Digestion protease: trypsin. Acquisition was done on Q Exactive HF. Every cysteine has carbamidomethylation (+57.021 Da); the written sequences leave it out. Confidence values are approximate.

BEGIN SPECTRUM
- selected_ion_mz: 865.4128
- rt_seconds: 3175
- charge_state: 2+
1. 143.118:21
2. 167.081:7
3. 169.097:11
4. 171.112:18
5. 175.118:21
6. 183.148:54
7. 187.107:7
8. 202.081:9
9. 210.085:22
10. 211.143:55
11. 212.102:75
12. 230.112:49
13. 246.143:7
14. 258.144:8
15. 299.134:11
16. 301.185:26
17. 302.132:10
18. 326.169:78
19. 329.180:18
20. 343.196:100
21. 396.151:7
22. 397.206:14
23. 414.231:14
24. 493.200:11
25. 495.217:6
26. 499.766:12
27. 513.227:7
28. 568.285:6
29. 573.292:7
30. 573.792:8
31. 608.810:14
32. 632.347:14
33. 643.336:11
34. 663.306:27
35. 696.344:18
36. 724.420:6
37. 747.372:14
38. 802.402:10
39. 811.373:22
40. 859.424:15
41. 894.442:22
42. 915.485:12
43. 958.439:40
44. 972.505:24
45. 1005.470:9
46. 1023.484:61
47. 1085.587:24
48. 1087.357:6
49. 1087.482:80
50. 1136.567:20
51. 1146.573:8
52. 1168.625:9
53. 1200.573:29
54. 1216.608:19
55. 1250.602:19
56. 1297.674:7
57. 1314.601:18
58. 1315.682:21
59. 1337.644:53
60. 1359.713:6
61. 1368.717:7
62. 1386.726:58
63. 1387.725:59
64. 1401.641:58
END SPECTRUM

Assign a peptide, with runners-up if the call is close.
{"ASAVSNIEFDQM[Oxidation]FVR": "near certain"}

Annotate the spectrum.
175.118 [y1]; 212.102 [b3-H2O]; 230.112 [b3]; 258.144 [SAV internal]; 301.185 [a4]; 329.180 [b4]; 414.231 [VSNI internal]; 513.227 [b6-NH3]; 568.285 [y4]; 632.347 [y5-CH4SO]; 643.336 [b7]; 696.344 [y5]; 747.372 [y6-CH4SO]; 811.373 [y6]; 894.442 [y7-CH4SO]; 958.439 [y7]; 1023.484 [y8-CH4SO]; 1087.482 [y8]; 1136.567 [y9-CH4SO]; 1200.573 [y9]; 1250.602 [y10-CH4SO]; 1314.601 [y10]; 1337.644 [y11-CH4SO]; 1401.641 [y11]

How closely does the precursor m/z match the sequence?
Theory gives m/z 865.4143; the error is then -1.8 ppm.

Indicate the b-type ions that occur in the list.
b3, b4 and b7.

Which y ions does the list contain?
y1, y4, y5, y6, y7, y8, y9, y10 and y11.

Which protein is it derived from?
Uncharacterized protein LOC116296163 isoform X1 (LOC116296163, A0A6P8I4Z4, Actinia tenebrosa), residues 682 to 696.